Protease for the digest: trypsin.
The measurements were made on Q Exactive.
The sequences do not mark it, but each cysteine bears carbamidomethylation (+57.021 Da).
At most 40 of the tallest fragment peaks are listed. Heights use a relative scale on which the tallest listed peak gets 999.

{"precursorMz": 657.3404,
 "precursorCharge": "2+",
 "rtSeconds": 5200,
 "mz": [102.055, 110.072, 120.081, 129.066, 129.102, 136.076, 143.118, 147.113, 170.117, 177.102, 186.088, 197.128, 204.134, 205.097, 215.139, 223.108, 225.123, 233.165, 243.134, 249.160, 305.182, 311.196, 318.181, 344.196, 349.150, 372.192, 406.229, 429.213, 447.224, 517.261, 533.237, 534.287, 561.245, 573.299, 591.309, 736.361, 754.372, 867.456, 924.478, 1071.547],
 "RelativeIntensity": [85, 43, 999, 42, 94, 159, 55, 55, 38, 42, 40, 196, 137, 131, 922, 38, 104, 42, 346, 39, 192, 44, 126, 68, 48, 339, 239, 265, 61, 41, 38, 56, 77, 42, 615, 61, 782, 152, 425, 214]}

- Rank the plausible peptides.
  ELFGLYGQTTGK
Confidence: secure

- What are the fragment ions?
  immonium F	120.08
a2	215.14
y7	754.37
y6	591.31
y9	924.48
b2	243.13
b3-H2O	372.19
b4-H2O	429.21
y4	406.23
y10	1071.55
y3	305.18
immonium Y	136.08
y8	867.46
y2	204.13
internal FG	205.10
internal LFG	318.18
b2-H2O	225.12
y1-H2O	129.10
a1	102.06
y7-H2O	736.36
b4	447.22
y5	534.29
y1	147.11
internal YGQ	349.15
internal FG-CO	177.10
y6-H2O	573.30
y5-NH3	517.26
internal GQ	186.09